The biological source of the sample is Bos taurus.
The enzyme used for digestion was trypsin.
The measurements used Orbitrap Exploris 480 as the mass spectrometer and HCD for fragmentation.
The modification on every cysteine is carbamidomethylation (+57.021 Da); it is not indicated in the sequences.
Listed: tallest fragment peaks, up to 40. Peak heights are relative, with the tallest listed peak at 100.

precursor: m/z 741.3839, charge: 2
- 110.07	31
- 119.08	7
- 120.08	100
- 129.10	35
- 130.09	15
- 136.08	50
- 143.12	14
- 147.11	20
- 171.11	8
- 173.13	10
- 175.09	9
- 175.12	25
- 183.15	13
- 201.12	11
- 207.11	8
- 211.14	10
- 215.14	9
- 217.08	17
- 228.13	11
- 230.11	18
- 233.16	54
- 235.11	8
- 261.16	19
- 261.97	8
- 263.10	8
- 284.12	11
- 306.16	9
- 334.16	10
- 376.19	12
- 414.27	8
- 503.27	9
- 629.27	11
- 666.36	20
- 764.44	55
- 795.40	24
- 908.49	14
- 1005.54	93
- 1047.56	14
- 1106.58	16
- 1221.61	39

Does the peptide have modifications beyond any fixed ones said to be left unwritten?
No modification to report.

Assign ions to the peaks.
175.12: y1 +R, 666.36: y5, 795.40: y6 +E, 908.49: y7 +L, 1005.54: y8 +P, 503.27: y8++, 1106.58: y9 +T, 1221.61: y10 +D, 261.16: b2 +LF, 376.19: b3 +D, 233.16: a2, 183.15: int PL-CO, 211.14: int PL, 217.08: int DT, 230.11: int TQ, 235.11: int FD-CO, 263.10: int FD, 120.08: immonium F, 136.08: immonium Y

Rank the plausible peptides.
LFDTPLETQYVR
Match probability: 99%
Other candidates: none in contention

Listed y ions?
y1, y5, y6, y7, y8, y9 and y10.